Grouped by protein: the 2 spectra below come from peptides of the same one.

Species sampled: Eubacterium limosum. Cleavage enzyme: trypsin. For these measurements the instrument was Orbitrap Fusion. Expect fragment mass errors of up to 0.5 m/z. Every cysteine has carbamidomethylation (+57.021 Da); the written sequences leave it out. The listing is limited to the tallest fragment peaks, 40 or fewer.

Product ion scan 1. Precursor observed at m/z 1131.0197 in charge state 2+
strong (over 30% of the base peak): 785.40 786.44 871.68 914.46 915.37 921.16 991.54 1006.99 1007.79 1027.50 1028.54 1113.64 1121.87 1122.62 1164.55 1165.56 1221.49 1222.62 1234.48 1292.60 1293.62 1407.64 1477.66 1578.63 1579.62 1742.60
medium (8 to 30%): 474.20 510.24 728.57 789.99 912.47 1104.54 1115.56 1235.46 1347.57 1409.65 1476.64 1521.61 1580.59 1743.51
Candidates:
1. TFGDVYGNDAGHLEFQYTAR, probability 0.99
Assignments:
m/z 1292.60: y11
m/z 921.16: y16^2+
m/z 1006.99: y18^2+
m/z 1221.49: y10
m/z 1578.63: y14
m/z 914.46: y7
m/z 1027.50: y8
m/z 871.68: y15^2+
m/z 1579.62: y14 iso1
m/z 1222.62: y10 iso1
m/z 1293.62: y11 iso1
m/z 1164.55: y9
m/z 1028.54: y8 iso1
m/z 1234.48: b12
m/z 915.37: y7 iso1
m/z 785.40: y6
m/z 1121.87: precursor-H2O^2+
m/z 1407.64: y12
m/z 789.99: y14^2+
m/z 1235.46: b12 iso1
m/z 1347.57: b13
m/z 1476.64: b14
m/z 1521.61: y13
m/z 510.24: y4

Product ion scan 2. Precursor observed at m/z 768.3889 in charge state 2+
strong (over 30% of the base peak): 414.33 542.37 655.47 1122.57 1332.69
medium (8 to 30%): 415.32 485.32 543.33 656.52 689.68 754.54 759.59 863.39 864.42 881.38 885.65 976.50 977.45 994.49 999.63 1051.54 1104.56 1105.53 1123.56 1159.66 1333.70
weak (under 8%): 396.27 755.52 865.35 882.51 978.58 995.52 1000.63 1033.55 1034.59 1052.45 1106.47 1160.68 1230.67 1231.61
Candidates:
1. ASFACNMVLGAPIGK, probability 0.99
Assignments:
m/z 414.33: y4
m/z 1122.57: b11
m/z 542.37: y6
m/z 655.47: y7
m/z 1332.69: b13
m/z 1123.56: b11 iso1
m/z 1104.56: b11-H2O
m/z 994.49: b9
m/z 1333.70: b13 iso1
m/z 1159.66: y11
m/z 485.32: y5
m/z 754.54: y8
m/z 864.42: b8-NH3
m/z 415.32: y4 iso1
m/z 881.38: b8
m/z 977.45: b9-NH3
m/z 689.68: y13^2+
m/z 976.50: b9-H2O
m/z 999.63: y10
m/z 1051.54: b10
m/z 656.52: y7 iso1
m/z 543.33: y6 iso1
m/z 885.65: y9
m/z 863.39: b8-H2O
m/z 759.59: precursor-H2O^2+
m/z 995.52: b9 iso1
m/z 1160.68: y11 iso1
m/z 1033.55: b10-H2O
m/z 1230.67: y12
m/z 396.27: y4-H2O
m/z 865.35: b8-NH3 iso1
m/z 1000.63: y10 iso1
m/z 882.51: b8 iso1
m/z 1052.45: b10 iso1
m/z 755.52: y8 iso1
m/z 1231.61: y12 iso1
m/z 978.58: b9-NH3 iso1

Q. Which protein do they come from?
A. Microcompartment protein PduB (pduB, A0A0U3E083).

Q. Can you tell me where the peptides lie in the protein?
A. TFGDVYGNDAGHLEFQYTAR (141-160), ASFACNMVLGAPIGK (161-175).

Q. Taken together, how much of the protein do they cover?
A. Covered: 35 of 261 residues = 13%.